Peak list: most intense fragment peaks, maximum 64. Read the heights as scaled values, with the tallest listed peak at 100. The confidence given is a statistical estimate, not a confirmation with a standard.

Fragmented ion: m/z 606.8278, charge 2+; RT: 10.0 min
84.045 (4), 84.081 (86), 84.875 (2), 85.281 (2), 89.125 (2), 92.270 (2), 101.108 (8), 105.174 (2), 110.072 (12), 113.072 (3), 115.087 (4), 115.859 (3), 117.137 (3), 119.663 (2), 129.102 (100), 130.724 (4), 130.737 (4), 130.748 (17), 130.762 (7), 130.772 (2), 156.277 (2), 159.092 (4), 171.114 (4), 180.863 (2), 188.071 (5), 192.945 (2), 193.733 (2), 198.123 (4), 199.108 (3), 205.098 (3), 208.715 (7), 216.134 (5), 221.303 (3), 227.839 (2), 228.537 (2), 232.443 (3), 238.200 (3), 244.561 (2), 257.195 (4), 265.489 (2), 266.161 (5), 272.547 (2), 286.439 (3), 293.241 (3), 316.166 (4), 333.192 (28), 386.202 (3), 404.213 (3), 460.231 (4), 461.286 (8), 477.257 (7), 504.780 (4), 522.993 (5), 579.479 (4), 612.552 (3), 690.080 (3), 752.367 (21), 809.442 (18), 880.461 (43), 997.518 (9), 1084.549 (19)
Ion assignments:
mz,ion
205.098,y1
333.192,y2
461.286,y3
809.442,y6
997.518,y8
1084.549,y9
216.134,b2
404.213,b4
752.367,b7
880.461,b8
504.780,b9++
316.166,y2-NH3
198.123,b2-H2O
199.108,b2-NH3
386.202,b4-H2O
101.108,a1
477.257,int. PNHK
84.081,immonium K-NH3
110.072,immonium H
159.092,immonium W
Assignment: KSSTPNHKKW
Assignment confidence: very high
Modifications: none
Chemical formula: C54H85N17O15
Matched intensity: 54%
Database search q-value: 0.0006
Observed mass: 1211.641 Da
Order taken from the database: S3-T4, P5-H7

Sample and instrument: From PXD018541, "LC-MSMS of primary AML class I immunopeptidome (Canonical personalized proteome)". The sample originates from Homo sapiens. About 98 million thawed leukemic blasts were snap-frozen. MHC class I peptides were immunopurified and analysed by label-free LC-MS/MS on a Q Exactive HF, mostly in two technical replicates per sample. Experimental condition: material: leukemic blasts; clinical group: acute myeloid leukemia; extract: MHC class I peptides. Protease treatment was omitted before the peptides were measured. Acquisition was done on Q Exactive HF.